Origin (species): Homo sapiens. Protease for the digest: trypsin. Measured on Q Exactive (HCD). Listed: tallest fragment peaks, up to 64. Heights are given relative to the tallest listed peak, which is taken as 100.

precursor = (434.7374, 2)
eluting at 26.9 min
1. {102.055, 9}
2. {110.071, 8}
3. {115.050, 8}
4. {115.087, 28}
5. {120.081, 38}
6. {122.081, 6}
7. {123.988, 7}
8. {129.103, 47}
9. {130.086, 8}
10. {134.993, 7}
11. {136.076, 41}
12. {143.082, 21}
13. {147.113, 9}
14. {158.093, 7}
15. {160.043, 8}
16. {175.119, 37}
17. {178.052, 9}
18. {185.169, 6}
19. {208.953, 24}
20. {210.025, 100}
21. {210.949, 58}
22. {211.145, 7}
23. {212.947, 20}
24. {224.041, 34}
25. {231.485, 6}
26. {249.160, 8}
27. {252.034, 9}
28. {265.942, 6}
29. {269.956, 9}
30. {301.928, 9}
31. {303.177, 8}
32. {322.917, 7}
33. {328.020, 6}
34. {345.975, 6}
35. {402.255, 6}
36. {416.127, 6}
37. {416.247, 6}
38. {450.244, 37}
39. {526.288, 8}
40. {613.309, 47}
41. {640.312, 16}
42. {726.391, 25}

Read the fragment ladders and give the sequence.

With a charge of 2+, the precursor at m/z 434.7374 amounts to 867.460 Da as a neutral molecule.

y series (read from the C-terminus; start 19.018, water plus a proton):
y1 175.119: +156.101 = R
y2 303.177: +128.058 = Q
y3 450.244: +147.067 = F
y4 613.309: +163.065 = Y
y5 726.391: +113.082 = L/I
Mass difference, last y ion to MH+: 142.08 = maybe A + A

Partial sequence: (142.08 Da)LYFQR. Any L could be I.

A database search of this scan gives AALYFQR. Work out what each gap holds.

142.08 = AA (calculated 142.074)
Peptide mass: 867.460 Da (calculated).

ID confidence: confident
Fragment annotation: {"a2": 115.087, "imm. F": 120.081, "imm. Y": 136.076, "b2": 143.082, "y1-NH3": 158.093, "y1": 175.119, "y2": 303.177, "y3": 450.244, "y4": 613.309, "y5": 726.391}